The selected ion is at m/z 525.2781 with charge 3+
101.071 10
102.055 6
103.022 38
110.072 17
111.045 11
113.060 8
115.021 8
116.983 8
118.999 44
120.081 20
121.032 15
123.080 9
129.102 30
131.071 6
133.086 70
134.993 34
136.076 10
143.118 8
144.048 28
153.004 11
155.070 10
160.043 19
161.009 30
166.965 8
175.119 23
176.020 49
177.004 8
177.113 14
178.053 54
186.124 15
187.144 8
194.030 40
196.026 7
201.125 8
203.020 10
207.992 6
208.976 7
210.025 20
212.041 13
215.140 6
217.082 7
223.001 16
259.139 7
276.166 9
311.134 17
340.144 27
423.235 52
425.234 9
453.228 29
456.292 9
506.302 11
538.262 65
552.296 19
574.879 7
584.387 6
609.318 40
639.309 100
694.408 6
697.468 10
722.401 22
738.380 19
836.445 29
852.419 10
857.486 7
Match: VCHLVGINVTDFTR
Reliability: 0.99
Formula: C69H112N20O20S
Calculated mass: 1572.8082 Da
Mass error: +2.7 ppm
Residues the ladder does not order: V1-H3
Peaks accounted for: 110.072: imm. H | 120.081: imm. F | 175.119: y1 | 259.139: y2-NH3 | 276.166: y2 | 340.144: b3 | 423.235: y3 | 425.234: a4 | 453.228: b4 | 538.262: y4 | 552.296: b5 | 609.318: b6 | 639.309: y5 | 694.408: a7 | 722.401: b7 | 738.380: y6 | 836.445: b8 | 852.419: y7

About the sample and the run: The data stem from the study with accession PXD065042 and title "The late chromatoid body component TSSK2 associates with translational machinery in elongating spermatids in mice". In terms of species, the sample is from Mus musculus. The peptides result from digestion with trypsin. Spectra were acquired by HCD fragmentation; the instrument was Q Exactive HF.